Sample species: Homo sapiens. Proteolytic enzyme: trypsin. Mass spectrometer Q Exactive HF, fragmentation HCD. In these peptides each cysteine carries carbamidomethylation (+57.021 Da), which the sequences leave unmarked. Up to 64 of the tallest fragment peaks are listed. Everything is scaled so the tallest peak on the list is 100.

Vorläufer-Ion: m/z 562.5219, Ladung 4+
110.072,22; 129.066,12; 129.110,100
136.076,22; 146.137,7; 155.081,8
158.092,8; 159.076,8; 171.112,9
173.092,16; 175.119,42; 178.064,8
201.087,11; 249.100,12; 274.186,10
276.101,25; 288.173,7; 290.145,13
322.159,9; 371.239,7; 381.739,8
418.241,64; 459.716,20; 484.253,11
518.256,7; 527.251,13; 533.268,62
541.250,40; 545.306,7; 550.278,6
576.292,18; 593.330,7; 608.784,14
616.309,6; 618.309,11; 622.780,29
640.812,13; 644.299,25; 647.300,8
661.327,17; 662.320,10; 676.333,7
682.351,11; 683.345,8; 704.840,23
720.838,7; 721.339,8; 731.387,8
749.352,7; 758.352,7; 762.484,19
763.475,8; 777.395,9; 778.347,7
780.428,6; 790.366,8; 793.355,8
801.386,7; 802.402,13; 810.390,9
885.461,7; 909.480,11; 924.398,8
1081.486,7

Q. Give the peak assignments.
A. 418.241 y4+; 533.268 y5+; 175.119 y1+; 541.250 b9++; 622.780 b10++; 644.299 y6-NH3+; 136.076 Y immonium; 110.072 H immonium; 459.716 b8++; 661.327 y6+; 129.066 int(GA); 274.186 y2+; 322.159 y6-H2O++; 158.092 y1-NH3+; 790.366 b7+; 721.339 b12-NH3++; 159.076 int(TG); 1081.486 b9+; 720.838 b12-H2O++; 758.352 b13++; 749.352 b13-H2O++

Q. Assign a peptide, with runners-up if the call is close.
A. MTSHPVHQYYLTGAQDGSVR (near certain, 99%)

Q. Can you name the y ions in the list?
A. y1, y2, y4, y5 and y6.

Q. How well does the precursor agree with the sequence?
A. The calculated m/z is 562.5207, so the error is +2.1 ppm.

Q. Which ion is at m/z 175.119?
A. The ion y1+ accounts for m/z 175.119: the last residue (R), charge 1+.

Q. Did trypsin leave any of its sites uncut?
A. Missed sites: 0.